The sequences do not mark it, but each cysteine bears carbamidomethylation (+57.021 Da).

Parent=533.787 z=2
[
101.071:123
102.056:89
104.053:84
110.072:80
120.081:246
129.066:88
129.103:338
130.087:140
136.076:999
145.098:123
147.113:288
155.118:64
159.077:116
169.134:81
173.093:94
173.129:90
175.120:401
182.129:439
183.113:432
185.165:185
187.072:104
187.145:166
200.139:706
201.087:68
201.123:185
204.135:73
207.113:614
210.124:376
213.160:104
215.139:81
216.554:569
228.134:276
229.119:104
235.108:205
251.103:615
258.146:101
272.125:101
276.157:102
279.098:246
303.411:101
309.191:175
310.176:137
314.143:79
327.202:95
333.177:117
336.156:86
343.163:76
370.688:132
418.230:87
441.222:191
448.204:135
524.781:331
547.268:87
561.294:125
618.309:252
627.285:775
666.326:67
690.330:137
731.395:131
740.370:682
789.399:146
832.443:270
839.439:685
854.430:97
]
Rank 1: QVVLGEHER
Match confidence: 98%
Could also be: -
Molecular formula: C45H75N15O15 | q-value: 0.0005 | Taxon: Mus musculus | Neutral mass: 1065.559 Da | Order not fixed by the main ion series: Q1-V2, G5-E6, H7-E8
Annotated peaks: a1+ (101.071), immonium E (102.056), immonium H (110.072), y1+ (175.120), a2+ (200.139), b2-H2O+ (210.124), b2+ (228.134), b3-H2O+ (309.191), b3-NH3+ (310.176), y5++ (314.143), b3+ (327.202), y6++ (370.688), y3+ (441.222), precursor-H2O++ (524.781), y5+ (627.285), y6+ (740.370), y7+ (839.439)

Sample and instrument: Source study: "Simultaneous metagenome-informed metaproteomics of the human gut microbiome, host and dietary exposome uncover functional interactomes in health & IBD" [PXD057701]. Species in the dataset: Homo sapiens and Mus musculus. Proteins were cut into peptides with trypsin. Fragmentation was carried out by HCD.